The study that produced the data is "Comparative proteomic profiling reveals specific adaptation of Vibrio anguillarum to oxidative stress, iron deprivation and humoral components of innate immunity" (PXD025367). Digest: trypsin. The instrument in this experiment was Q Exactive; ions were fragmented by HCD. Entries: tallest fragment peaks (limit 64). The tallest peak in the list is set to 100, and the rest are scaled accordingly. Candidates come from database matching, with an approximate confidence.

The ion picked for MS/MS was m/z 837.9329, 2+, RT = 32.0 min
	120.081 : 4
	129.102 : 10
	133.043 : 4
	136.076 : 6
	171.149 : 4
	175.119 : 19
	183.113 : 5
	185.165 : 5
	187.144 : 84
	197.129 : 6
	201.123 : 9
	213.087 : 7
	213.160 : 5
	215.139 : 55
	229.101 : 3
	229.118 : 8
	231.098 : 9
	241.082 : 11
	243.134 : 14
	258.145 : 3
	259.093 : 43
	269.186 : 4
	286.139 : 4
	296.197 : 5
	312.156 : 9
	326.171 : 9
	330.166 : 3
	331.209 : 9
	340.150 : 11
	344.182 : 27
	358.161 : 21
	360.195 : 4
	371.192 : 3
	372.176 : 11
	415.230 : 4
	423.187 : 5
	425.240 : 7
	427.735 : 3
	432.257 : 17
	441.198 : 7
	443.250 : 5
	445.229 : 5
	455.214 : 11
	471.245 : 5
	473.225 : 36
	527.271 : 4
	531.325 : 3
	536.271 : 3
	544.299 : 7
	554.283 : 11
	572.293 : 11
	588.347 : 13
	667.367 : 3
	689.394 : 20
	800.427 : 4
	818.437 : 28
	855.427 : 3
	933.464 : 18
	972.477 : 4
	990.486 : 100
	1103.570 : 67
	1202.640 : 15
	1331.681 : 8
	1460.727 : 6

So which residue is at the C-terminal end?
That is arginine (R).

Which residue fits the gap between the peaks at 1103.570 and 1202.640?
Here the gap is 99.070, a match for valine (V) with its residue mass of 99.068.

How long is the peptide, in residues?
It contains 16 residues.

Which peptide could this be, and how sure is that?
{"TLEEVLGDETGVTGVR": "99%"}

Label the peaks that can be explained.
175.119 y1, 183.113 internal VT-H2O, 185.165 internal VL-CO, 187.144 a2, 197.129 b2-H2O, 201.123 internal VT, 213.087 internal ET-H2O, 213.160 internal VL, 215.139 b2, 229.118 internal EV, 231.098 internal ET, 241.082 internal EE-H2O, 243.134 internal LE, 258.145 internal TGV, 259.093 internal EE, 286.139 internal LGD, 326.171 b3-H2O, 331.209 y3, 340.150 internal EEV-H2O, 344.182 b3, 358.161 internal EEV, 372.176 internal LEE, 415.230 y4-NH3, 432.257 y4, 445.229 a4, 455.214 b4-H2O, 471.245 internal LEEV, 473.225 b4, 531.325 y5, 544.299 a5, 554.283 b5-H2O, 572.293 b5, 588.347 y6, 667.367 b6-H2O, 689.394 y7, 800.427 y8-H2O, 818.437 y8, 933.464 y9, 972.477 y10-H2O, 990.486 y10, 1103.570 y11, 1202.640 y12, 1331.681 y13, 1460.727 y14